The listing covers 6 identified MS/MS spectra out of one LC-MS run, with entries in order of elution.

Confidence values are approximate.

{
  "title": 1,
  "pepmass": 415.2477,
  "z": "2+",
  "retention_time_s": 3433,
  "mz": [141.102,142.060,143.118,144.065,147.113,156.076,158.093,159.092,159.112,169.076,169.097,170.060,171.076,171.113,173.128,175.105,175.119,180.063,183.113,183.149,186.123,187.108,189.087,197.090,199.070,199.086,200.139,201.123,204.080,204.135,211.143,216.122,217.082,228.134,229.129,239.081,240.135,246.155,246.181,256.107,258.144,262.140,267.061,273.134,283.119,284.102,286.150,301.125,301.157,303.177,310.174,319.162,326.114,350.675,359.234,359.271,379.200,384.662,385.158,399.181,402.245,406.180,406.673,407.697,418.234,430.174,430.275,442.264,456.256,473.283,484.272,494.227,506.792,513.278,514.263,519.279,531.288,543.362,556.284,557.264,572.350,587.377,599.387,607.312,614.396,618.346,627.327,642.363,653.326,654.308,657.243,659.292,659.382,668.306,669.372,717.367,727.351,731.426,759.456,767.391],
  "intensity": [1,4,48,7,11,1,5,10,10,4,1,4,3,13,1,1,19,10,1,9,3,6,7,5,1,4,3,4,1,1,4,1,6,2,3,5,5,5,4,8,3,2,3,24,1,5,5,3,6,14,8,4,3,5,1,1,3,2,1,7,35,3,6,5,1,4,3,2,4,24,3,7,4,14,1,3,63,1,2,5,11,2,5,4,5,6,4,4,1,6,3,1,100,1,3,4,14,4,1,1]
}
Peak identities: {"y1": 175.119, "y2": 246.155, "y4": 473.283, "y5": 572.350, "y6": 659.382, "b2": 171.113, "b3": 258.144, "y1-NH3": 158.093, "y2-NH3": 229.129, "y4-NH3": 456.256, "b3-H2O": 240.135, "a2": 143.118}
Top candidate: AVSVNLAR, probability 0.99
Calculated monoisotopic mass: 828.4818 Da
Measured neutral mass: 828.481 Da
Another precursor seems to contribute: NWEVGAR, charge 2, m/z 416.21; its peaks: y3 303.177, y4 402.245, b3 430.174, y5 531.288, y6 717.367

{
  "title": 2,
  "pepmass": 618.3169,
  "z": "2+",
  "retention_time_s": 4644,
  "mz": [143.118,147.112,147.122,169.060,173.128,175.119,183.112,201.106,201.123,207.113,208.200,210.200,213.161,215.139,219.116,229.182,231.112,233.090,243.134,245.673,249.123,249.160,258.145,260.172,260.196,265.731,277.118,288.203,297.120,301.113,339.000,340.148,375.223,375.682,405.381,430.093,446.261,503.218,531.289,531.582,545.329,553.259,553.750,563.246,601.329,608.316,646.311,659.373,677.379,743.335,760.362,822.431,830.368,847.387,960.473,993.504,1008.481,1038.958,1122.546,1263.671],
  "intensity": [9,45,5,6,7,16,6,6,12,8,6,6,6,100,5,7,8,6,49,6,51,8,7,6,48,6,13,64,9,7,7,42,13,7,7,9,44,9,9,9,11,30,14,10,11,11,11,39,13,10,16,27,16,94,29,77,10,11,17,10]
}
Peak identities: {"y1": 147.112, "y2": 260.196, "y3": 375.223, "y4": 446.261, "y5": 545.329, "y6": 659.373, "y7": 822.431, "y9": 993.504, "y10": 1122.546, "b2": 243.134, "y10-NH3++": 553.259, "a2": 215.139, "internal-EGN": 301.113}
Top candidate: LEGNYNVADIK, probability 0.99
Calculated monoisotopic mass: 1234.6194 Da
Taxon: Bdellovibrio bacteriovorus
Measured neutral mass: 1234.619 Da

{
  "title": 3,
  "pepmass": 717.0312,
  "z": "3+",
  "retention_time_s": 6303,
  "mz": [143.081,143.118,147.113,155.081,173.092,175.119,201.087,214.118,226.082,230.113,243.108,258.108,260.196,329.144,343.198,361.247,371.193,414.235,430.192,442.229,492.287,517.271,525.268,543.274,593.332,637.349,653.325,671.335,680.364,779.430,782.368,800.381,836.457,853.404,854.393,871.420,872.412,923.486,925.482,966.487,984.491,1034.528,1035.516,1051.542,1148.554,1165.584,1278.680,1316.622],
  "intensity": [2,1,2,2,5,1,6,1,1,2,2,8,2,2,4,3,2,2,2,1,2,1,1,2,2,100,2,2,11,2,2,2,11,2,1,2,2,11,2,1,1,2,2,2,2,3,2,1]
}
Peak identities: {"y1": 147.113, "y2": 260.196, "y3": 361.247, "y4": 492.287, "y5": 593.332, "y6": 680.364, "y7": 779.430, "y8": 836.457, "y9": 923.486, "y10": 1051.542, "y11": 1165.584, "y12": 1278.680, "b2": 201.087, "b3": 258.108, "b4": 371.193, "b5": 442.229, "b6": 543.274, "b7": 671.335, "b8": 800.381, "b9": 871.420, "b10": 984.491, "y10-NH3": 1034.528, "y10-H2O++": 517.271, "y11-NH3": 1148.554, "b6-H2O": 525.268, "b7-H2O": 653.325, "b8-H2O": 782.368, "b9-H2O": 853.404, "b9-NH3": 854.393, "b10-H2O": 966.487, "a2": 173.092, "a3": 230.113, "a4": 343.198, "a5": 414.235, "internal-NQ": 243.108, "internal-QEA": 329.144, "internal-ATQE": 430.192}
Top candidate: AEGLATQEALNQSGVSTMTLK, probability 0.99
Calculated monoisotopic mass: 2148.0732 Da
Taxon: Bdellovibrio bacteriovorus
Measured neutral mass: 2148.072 Da

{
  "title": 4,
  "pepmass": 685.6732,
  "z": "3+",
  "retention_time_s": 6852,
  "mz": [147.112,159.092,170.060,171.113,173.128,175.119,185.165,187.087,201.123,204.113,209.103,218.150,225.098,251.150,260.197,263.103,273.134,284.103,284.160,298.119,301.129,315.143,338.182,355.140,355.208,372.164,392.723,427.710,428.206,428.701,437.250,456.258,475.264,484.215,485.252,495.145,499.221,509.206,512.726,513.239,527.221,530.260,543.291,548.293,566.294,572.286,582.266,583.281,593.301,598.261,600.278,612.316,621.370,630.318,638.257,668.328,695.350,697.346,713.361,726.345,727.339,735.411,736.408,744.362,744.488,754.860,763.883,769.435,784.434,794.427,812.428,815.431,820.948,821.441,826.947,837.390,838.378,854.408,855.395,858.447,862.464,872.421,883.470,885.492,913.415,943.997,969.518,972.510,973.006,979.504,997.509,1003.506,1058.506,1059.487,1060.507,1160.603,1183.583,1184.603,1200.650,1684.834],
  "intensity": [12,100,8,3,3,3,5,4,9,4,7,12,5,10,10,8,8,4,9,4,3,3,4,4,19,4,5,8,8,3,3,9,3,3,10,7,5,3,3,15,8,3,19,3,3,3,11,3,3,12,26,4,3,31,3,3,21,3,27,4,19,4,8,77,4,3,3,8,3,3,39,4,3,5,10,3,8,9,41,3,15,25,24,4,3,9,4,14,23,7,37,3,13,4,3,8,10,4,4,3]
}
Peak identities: {"y1": 147.112, "y2": 218.150, "y3": 355.208, "y4": 456.258, "y5": 543.291, "y6": 630.318, "y7": 744.362, "y8": 872.421, "y9": 1058.506, "b2": 263.103, "b4": 513.239, "b5": 600.278, "b6": 713.361, "b7": 812.428, "b8": 883.470, "b9": 997.509, "b10": 1183.583, "y2-NH3": 201.123, "y3-NH3": 338.182, "y6-H2O": 612.316, "y7-H2O": 726.345, "y7-NH3": 727.339, "y8-H2O": 854.408, "y8-NH3": 855.395, "y8-H2O++": 427.710, "y8-NH3++": 428.206, "b5-H2O": 582.266, "b6-H2O": 695.350, "b7-H2O": 794.427, "b9-H2O": 979.504, "a4": 485.252, "a5": 572.286, "a7": 784.434, "a9": 969.518, "internal-VA": 171.113, "internal-HA": 209.103, "internal-HS": 225.098, "internal-LH": 251.150, "internal-NW-CO": 273.134, "internal-NW": 301.129, "internal-WQ": 315.143, "internal-ANW": 372.164, "internal-HSLV": 437.250, "W immonium": 159.092}
Top candidate: FDLHSLVANWQNSSTHAK, probability 0.99
Calculated monoisotopic mass: 2053.9970 Da
Taxon: Bdellovibrio bacteriovorus
Measured neutral mass: 2053.998 Da

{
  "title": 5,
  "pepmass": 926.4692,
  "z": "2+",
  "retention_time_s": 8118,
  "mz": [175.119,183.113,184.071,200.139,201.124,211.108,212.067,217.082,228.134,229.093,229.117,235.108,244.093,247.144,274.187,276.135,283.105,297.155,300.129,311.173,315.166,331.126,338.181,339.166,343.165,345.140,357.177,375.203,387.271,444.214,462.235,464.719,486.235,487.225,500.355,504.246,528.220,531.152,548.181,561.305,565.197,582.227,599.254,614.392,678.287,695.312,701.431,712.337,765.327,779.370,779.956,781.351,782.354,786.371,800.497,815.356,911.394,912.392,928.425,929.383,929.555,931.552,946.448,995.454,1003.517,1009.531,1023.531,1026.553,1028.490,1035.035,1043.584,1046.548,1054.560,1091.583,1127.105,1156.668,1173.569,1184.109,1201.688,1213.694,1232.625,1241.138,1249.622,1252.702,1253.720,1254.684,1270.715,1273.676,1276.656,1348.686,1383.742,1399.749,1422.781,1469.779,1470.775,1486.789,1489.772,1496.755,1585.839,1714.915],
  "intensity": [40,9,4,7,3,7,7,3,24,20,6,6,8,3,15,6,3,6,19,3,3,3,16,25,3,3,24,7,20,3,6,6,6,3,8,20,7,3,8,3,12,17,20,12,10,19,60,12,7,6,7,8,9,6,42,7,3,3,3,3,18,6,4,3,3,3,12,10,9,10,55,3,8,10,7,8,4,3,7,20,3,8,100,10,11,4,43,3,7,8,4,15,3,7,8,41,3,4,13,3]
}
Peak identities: {"y1": 175.119, "y2": 338.181, "y9": 1023.531, "y11": 1249.622, "y12": 1348.686, "b2": 229.117, "b3": 357.177, "b4": 504.246, "b13": 1399.749, "b2-H2O": 211.108, "b3-H2O": 339.166, "b4-H2O": 486.235, "b4-NH3": 487.225, "b14-H2O": 1496.755, "a2": 201.124, "internal-VQF": 375.203}
Top candidate: EVQFVPEPLAAAFDYR, probability 0.99
Calculated monoisotopic mass: 1850.9203 Da
Measured neutral mass: 1850.924 Da

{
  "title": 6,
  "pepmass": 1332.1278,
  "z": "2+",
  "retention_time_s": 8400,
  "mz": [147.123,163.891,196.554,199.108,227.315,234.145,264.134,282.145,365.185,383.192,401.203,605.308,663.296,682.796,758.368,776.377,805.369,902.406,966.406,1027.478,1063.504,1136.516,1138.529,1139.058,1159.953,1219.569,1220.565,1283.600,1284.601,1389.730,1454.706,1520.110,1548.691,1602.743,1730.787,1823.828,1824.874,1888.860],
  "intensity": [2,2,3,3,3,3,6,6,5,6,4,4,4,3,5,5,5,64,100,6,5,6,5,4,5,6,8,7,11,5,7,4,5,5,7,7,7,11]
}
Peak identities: {"y2": 234.145, "y8": 966.406, "y10": 1136.516, "y11": 1283.600, "b6": 663.296, "b7": 776.377, "b10": 1063.504, "y8-CH4SO": 902.406, "b7-H2O": 758.368, "internal-PTTT": 401.203, "y11 iso1": 1284.601}
Top candidate: FDPTTTISAEFGIFGIPM[Oxidation]TEEESK, probability 0.90
Calculated monoisotopic mass: 2662.2360 Da
Measured neutral mass: 2662.241 Da

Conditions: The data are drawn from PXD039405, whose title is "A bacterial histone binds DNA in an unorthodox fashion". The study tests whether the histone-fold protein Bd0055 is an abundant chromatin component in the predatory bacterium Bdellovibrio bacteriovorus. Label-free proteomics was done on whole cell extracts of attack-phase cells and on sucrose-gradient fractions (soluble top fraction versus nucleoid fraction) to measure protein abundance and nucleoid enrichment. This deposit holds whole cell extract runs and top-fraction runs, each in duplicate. The sample: organism: Bdellovibrio bacteriovorus; material: cells; extract: whole cell extract; method: Q Exactive, HCD, 120 min gradient. Protease for the digest: trypsin. Acquired with HCD fragmentation.